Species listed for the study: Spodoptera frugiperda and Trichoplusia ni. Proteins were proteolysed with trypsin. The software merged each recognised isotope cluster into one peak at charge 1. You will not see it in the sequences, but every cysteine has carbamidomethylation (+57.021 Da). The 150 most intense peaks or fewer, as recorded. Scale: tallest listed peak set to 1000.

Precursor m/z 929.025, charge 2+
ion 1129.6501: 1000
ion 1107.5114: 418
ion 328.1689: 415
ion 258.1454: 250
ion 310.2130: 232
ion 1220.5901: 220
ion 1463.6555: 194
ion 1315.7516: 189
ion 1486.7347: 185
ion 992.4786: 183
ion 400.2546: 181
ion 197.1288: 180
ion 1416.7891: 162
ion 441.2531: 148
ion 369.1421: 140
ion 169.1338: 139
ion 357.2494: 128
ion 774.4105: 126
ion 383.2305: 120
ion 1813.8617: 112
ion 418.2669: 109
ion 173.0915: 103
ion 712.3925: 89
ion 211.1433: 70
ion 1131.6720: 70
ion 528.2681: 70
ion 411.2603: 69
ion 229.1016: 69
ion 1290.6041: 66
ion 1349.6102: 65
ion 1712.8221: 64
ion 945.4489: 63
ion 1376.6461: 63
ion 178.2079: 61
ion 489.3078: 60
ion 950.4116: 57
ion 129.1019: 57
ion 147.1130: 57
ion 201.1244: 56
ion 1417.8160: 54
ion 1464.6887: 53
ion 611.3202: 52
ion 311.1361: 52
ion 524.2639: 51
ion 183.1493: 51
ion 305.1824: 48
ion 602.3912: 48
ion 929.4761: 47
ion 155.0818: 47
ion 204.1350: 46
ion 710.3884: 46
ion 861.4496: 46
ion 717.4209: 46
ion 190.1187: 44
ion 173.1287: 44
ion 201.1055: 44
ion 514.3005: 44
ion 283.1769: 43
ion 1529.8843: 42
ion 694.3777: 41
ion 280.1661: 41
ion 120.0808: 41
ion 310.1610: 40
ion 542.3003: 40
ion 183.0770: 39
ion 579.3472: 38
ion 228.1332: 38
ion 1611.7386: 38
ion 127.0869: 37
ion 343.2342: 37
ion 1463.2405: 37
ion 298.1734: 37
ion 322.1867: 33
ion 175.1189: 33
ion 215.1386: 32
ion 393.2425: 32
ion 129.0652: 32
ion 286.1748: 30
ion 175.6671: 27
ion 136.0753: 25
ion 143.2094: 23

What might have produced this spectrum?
{"MPVLTSVPTTLDLALTGK": "99%"}

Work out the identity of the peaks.
y1-H2O (129.1019); y1 (147.1130); a2 (201.1055); y2 (204.1350); b2 (229.1016); ALT internal (286.1748); y3 (305.1824); b3-H2O (310.1610); PVL internal (310.2130); b3 (328.1689); y4-H2O (400.2546); PVLT internal (411.2603); y4 (418.2669); b4 (441.2531); y5 (489.3078); PTTLD internal (528.2681); b5 (542.3003); y6 (602.3912); b6-H2O (611.3202); b7-H2O (710.3884); y7 (717.4209); y11 (1129.6501); y13 (1315.7516); y14 (1416.7891); y15 (1529.8843)

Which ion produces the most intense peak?
What appears at m/z 1129.6501 is y11, namely the last 11 residues (PTTLDLALTGK), charge 1+.